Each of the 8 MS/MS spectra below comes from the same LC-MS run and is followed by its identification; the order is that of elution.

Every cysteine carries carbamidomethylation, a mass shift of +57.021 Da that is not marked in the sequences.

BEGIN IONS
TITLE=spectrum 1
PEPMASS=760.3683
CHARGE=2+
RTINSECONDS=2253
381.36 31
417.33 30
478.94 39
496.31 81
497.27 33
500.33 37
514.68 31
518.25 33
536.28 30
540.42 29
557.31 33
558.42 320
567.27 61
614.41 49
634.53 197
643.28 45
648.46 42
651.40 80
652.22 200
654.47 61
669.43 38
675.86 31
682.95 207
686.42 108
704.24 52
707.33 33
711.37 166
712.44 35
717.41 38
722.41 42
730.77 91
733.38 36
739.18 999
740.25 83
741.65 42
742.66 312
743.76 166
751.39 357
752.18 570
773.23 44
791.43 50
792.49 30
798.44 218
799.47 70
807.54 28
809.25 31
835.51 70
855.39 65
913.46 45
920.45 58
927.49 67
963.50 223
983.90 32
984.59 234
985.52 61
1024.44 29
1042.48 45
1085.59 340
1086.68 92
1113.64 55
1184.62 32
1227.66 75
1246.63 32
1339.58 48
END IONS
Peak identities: y(3) (381.36), b(4)-H2O (417.33), y(4) (496.31), y(4) M+1 (497.27), b(5)-H2O (518.25), b(5) (536.28), y(5) (567.27), y(13)-H2O++ (634.53), y(6) (654.47), y(7) (711.37), y(7) M+1 (712.44), b(7) (722.41), prec-H2O++ (751.39), b(8)-H2O (791.43), b(8)-H2O M+1 (792.49), y(8) (798.44), y(8) M+1 (799.47), y(9) (927.49), y(10) (984.59), y(10) M+1 (985.52), b(11) (1024.44), y(11) (1085.59), y(11) M+1 (1086.68), y(12) (1184.62), b(14) (1339.58)
Top candidate: FSTVTGESGSADTVR(+6.02)
Est. probability: 0.99
Modifications: a heavy SILAC label on R15; Calculated monoisotopic mass: 1518.7257 Da; Residues the ladder does not order: F1-T3, T13-V14

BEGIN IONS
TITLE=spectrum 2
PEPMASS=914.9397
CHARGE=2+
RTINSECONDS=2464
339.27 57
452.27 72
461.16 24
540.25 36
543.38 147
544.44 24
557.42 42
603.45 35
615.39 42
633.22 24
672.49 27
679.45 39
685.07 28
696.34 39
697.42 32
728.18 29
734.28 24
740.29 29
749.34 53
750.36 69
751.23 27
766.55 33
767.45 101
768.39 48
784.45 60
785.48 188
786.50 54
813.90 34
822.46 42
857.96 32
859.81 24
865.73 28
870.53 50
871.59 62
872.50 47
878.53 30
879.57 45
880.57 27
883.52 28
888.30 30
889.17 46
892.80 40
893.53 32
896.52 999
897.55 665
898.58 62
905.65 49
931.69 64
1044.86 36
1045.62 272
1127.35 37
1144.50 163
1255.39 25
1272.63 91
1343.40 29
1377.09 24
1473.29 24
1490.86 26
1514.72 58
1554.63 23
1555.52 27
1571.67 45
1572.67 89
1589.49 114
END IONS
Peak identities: y(3) (339.27), y(4) (452.27), b(5)-NH3 (540.25), b(5) (557.42), y(5) (615.39), b(7)-NH3 (767.45), b(7)-NH3 M+1 (768.39), b(7) (784.45), y(14)++ (822.46), y(15)++ (857.96), y(9) (1045.62), b(10) (1127.35), y(10) (1144.50), y(11) (1272.63), y(13) (1514.72), b(14)-H2O (1571.67), b(14)-NH3 (1572.67), b(14) (1589.49)
Top candidate: NAENQQVNNDSYLVSK(+6.02)
Est. probability: 0.99
Modifications: a heavy SILAC label on K16; Calculated monoisotopic mass: 1827.8694 Da; Residues the ladder does not order: N4-Q5, N8-D10, S15-K16

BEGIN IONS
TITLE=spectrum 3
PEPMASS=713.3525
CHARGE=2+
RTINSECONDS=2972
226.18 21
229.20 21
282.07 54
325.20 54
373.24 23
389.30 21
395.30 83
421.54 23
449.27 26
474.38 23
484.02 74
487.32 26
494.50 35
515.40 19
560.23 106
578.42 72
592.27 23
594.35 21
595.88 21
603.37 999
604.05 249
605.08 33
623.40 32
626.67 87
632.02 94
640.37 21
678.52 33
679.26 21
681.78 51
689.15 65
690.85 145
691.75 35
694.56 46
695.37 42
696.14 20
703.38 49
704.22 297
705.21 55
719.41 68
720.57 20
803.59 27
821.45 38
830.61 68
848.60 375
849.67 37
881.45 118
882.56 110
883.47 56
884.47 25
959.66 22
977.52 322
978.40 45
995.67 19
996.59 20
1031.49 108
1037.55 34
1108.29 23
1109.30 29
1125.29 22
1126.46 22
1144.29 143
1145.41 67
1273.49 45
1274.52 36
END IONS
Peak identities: y(2) (282.07), y(3) (395.30), b(4) (449.27), y(4) (494.50), b(5)-H2O (560.23), b(5) (578.42), y(10)++ (603.37), y(11)++ (632.02), a(6) (679.26), b(6)-H2O (689.15), prec-H2O++ (704.22), y(6) (719.41), y(6) M+1 (720.57), y(7)-H2O (830.61), y(7) (848.60), y(7) M+1 (849.67), y(8)-H2O (959.66), y(8) (977.52), y(8) M+1 (978.40), b(9) (1031.49), b(10) (1144.29), b(10) M+1 (1145.41), b(11) (1273.49), b(11) M+1 (1274.52)
Top candidate: YGPMEEPQVIEK(+6.02)
Est. probability: 0.99
Modifications: a heavy SILAC label on K12; Calculated monoisotopic mass: 1424.6953 Da; Residues the ladder does not order: P3-M4, P7-Q8

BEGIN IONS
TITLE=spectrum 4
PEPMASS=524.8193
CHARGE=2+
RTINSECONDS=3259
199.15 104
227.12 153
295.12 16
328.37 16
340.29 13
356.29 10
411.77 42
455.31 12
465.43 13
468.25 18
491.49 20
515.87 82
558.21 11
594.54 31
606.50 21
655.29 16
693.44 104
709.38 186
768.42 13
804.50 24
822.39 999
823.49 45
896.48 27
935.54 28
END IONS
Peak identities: a(2) (199.15), b(2) (227.12), b(3) (340.29), y(7)++ (411.77), b(4) (455.31), prec-H2O++ (515.87), y(5) (594.54), y(6) (709.38), b(7) (768.42), y(7)-H2O (804.50), y(7) (822.39), y(7) M+1 (823.49), b(8) (896.48), y(8) (935.54)
Top candidate: LLIDEAIQK(+6.02)
Est. probability: 0.99
Modifications: a heavy SILAC label on K9; Calculated monoisotopic mass: 1047.6271 Da; Residues the ladder does not order: E5-I7

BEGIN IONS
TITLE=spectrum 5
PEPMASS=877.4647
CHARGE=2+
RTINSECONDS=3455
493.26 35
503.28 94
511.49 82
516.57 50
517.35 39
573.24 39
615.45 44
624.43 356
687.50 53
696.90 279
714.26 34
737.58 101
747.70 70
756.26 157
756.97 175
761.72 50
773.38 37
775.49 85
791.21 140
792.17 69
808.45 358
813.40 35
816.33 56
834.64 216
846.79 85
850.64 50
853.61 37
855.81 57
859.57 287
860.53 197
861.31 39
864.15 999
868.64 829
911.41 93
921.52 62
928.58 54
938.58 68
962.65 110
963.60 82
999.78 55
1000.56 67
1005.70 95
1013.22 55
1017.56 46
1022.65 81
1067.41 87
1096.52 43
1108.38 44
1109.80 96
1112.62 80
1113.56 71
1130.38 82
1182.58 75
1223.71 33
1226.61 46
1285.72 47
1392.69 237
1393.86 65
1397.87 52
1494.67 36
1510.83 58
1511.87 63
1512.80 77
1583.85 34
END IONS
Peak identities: y(4)-H2O (493.26), a(5) (503.28), y(4) (511.49), y(5) (624.43), b(7)-H2O (714.26), y(6) (737.58), y(14)++ (756.97), y(7) (808.45), b(8)-NH3 (816.33), prec-H2O++ (868.64), y(8) (921.52), b(9)-H2O (928.58), b(10)-NH3 (1000.56), y(9)-NH3 (1005.70), b(10) (1017.56), y(9) (1022.65), y(10) (1109.80), b(11)-H2O (1112.62), y(11) (1223.71), b(12)-NH3 (1226.61), y(13) (1397.87), y(14) (1512.80), b(15)-H2O (1583.85)
Top candidate: QLDSSNSTIAILQTEK(+6.02)
Est. probability: 0.99
Modifications: a heavy SILAC label on K16; Calculated monoisotopic mass: 1752.9201 Da; Residues the ladder does not order: Q1-L2, Q13-K16

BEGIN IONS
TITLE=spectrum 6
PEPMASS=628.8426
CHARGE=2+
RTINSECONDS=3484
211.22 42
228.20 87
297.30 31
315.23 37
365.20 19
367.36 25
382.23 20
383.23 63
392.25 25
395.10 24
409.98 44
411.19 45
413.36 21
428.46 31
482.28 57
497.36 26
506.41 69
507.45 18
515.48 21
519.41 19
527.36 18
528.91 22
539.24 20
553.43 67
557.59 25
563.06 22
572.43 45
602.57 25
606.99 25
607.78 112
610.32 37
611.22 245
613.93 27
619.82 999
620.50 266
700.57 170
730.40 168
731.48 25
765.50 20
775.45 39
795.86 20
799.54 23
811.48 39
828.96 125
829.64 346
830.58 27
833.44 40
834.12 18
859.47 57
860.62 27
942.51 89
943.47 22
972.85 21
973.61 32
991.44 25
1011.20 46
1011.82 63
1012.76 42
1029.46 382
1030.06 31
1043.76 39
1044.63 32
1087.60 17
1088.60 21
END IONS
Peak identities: b(2)-NH3 (211.22), b(2) (228.20), b(3)-H2O (297.30), b(3) (315.23), y(3) (367.36), b(4)-NH3 (411.19), b(4) (428.46), y(4) (482.28), b(5)-H2O (539.24), y(5) (553.43), prec-H2O++ (619.82), y(6) (700.57), b(7) (775.45), y(7)-H2O (811.48), y(7) (829.64), y(7) M+1 (830.58), y(8) (942.51), y(8) M+1 (943.47), b(9)-H2O (973.61), b(9) (991.44), y(9) (1029.46), b(10)-NH3 (1087.60)
Top candidate: LNSIEFADTIK(+6.02)
Est. probability: 0.99
Modifications: a heavy SILAC label on K11; Calculated monoisotopic mass: 1255.6755 Da; Residues the ladder does not order: L1-N2, I10-K11

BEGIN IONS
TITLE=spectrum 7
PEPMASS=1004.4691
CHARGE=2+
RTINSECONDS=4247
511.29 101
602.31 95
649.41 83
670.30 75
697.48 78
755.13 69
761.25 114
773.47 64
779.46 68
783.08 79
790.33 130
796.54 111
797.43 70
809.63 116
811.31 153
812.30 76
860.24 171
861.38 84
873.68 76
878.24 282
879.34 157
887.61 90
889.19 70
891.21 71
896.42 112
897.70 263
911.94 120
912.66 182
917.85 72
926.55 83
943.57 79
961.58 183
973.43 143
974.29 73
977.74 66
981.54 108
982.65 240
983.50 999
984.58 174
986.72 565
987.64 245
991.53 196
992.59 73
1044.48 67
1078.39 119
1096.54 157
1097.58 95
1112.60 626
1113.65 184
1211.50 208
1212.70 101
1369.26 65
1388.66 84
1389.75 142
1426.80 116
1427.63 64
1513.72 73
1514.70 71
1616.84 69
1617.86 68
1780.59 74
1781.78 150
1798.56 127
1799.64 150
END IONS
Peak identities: y(5) (511.29), y(6) (697.48), b(8)-H2O (779.46), y(7) (811.31), y(7) M+1 (812.30), y(17)++ (887.61), b(9) (896.42), y(8) (912.66), y(9)-H2O or a(10) (981.54), b(10)-H2O (991.53), b(10)-H2O M+1 (992.59), b(11)-H2O (1078.39), b(11) (1096.54), b(11) M+1 (1097.58), y(10) (1112.60), y(10) M+1 (1113.65), y(11) (1211.50), y(11) M+1 (1212.70), y(14) (1426.80), y(14) M+1 (1427.63), y(15) (1513.72), y(15) M+1 (1514.70), b(17)-H2O (1780.59), b(17)-NH3 (1781.78), b(17) (1798.56), b(17) M+1 (1799.64)
Top candidate: SFMESGGTVLSTNWSDVGK(+6.02)
Est. probability: 0.99
Modifications: a heavy SILAC label on K19; Calculated monoisotopic mass: 2006.9351 Da; Residues the ladder does not order: S1-F2, M3-E4, G6-T8, L10-S11, S15-V17, G18-K19

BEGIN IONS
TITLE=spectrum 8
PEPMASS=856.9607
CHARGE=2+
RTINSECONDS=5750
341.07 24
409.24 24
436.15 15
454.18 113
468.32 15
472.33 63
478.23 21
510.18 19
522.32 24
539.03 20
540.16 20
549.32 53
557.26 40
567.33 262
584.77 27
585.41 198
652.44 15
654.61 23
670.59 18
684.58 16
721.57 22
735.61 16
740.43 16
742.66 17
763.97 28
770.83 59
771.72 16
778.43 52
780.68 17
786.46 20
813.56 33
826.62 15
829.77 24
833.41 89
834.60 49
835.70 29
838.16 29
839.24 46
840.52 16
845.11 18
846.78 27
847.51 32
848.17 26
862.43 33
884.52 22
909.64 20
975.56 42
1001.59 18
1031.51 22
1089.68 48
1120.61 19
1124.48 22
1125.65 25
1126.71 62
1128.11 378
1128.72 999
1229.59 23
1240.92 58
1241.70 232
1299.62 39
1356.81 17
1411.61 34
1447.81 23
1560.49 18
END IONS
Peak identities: b(5)-H2O (454.18), b(5) (472.33), b(6)-H2O (567.33), b(6) (585.41), y(7) (813.56), prec-H2O++ (848.17), y(8) (884.52), y(9) (1031.51), y(10) (1128.72), b(12) (1229.59), y(11) (1241.70), b(14) (1447.81)
Top candidate: TAEGLLPFAEAEAFLK(+6.02)
Est. probability: 0.99
Modifications: a heavy SILAC label on K16; Calculated monoisotopic mass: 1711.9128 Da; Residues the ladder does not order: T1-L5, E10-E12, A13-F14, L15-K16

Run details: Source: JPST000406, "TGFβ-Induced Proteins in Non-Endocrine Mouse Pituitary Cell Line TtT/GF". Sample: Mus musculus. The study asks which proteins are induced by TGFβ in the mouse pituitary cell line TtT/GF, which has folliculostellate and pericyte-like properties. SILAC was used: vehicle-treated cells in light medium were mixed with heavy-labelled cells treated with TGFβ or with the TGFβ receptor I inhibitor SB431542, in three experiments, with fractionated samples measured twice. TtT/GF cells SILAC-labelled (light Arg/Lys vs 13C6 Arg/Lys); vehicle (light) mixed with TGFβ or SB431542 (heavy) samples; proteins fractionated into about 24 fractions; LC-MS/MS on LTQ Orbitrap. The sample: strain: TtT/GF; material: cultured cells; silac mix: vehicle (light) and TGFβ (heavy); fraction: fraction 3. Proteins were cut into peptides with trypsin. MS used: LTQ Orbitrap. The fragment scans are low resolution (about ±0.5 m/z).